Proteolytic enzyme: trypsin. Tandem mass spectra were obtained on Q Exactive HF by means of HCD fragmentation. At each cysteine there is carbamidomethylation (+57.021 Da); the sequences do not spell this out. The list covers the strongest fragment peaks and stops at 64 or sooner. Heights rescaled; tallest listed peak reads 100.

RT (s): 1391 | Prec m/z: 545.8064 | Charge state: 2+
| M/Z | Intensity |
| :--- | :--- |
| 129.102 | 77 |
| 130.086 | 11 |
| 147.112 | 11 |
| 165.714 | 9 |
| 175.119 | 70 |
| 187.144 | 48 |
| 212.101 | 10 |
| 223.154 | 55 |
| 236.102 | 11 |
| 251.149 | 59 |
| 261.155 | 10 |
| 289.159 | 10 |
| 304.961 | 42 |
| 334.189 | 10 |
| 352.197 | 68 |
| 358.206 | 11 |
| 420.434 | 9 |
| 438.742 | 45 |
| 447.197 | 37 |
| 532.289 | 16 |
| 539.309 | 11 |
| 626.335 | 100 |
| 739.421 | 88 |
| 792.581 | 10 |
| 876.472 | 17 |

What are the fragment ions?
ion	m/z
y1 +R	175.119
y2 +N	289.159
y4 +HL	539.309
y5 +S	626.335
y6 +L	739.421
y7 +H	876.472
y7++	438.742
b3 +TLH	352.197
b3-H2O	334.189
a2	187.144
int LH-CO	223.154
int LH	251.149

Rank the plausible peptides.
1) TLHLSHLNR, 99%

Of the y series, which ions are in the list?
y1, y2, y4, y5, y6 and y7.

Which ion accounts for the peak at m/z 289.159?
The signal at m/z 289.159 corresponds to y2, namely the last 2 residues (NR), charge 1+.